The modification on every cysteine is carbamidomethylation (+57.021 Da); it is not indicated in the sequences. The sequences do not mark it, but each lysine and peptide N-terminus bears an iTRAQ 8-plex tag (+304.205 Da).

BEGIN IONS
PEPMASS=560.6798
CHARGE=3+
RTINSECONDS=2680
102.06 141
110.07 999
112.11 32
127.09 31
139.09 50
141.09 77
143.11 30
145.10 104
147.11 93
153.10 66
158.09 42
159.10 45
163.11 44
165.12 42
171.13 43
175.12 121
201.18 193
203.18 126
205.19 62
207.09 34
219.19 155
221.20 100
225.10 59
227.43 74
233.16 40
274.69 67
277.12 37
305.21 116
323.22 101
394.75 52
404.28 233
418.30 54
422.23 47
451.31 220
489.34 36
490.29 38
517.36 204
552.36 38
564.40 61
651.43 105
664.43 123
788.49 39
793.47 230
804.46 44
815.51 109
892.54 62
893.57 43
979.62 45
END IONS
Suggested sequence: VLFEVHSLK (very strong, 99%)
Modified residues: only the fixed ones; Formula: C65[13C]14H130N18[15N]2O19; Calculated monoisotopic mass: 1679.0232 Da; Error: -3.3 ppm; Explained intensity: 55%; Backbone bonds with an ion: 8 of 8; Protein match: Nuclear receptor binding protein 2 (NRBP2, A0A8C2RTL8); Location: 254-262; Organism: Capra hircus; Neutral mass: 1679.018 Da
Fragment matches: 451.31 y1, 564.40 y2, 651.43 y3, 788.49 y4, 394.75 y4^2+, 404.28 b1, 517.36 b2, 664.43 b3, 793.47 b4, 892.54 b5, 207.09 int. HS-18, 225.10 int. HS, 277.12 int. FE, 102.06 immonium E, 110.07 immonium H, 305.21 intact tag

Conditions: Origin (species): Capra hircus. Digestion: trypsin. Mass spectrometer: Q Exactive HF.